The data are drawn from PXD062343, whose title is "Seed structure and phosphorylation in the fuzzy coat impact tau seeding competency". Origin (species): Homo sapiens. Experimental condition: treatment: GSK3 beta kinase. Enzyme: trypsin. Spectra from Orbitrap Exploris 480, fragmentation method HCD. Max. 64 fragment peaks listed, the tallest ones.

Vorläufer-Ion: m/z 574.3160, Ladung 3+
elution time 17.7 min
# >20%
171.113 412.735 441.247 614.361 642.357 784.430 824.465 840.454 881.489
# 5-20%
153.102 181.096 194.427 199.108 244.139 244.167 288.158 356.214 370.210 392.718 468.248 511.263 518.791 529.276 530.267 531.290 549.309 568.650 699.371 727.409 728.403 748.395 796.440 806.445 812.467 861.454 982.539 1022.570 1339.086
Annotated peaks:
244.17 → y2 +PK
784.43 → y6
392.72 → y6²⁺
881.49 → y7 +P
441.25 → y7²⁺
982.54 → y8 +T
244.14 → b2 +SR
529.28 → b5 +TPS
642.36 → b6 +L
370.21 → b7²⁺ +P
840.45 → b8 +T
531.29 → y9-H2O²⁺
511.26 → b5-H2O
614.36 → a6
812.47 → a8
568.65 → precursor-NH3³⁺
171.11 → internal-TP-CO
181.10 → internal-TP-H2O
199.11 → internal-TP
ID: SRTPSLPTPPTRE[+57.0215]PK
ID confidence: leaning
Measured neutral mass: 1719.926 Da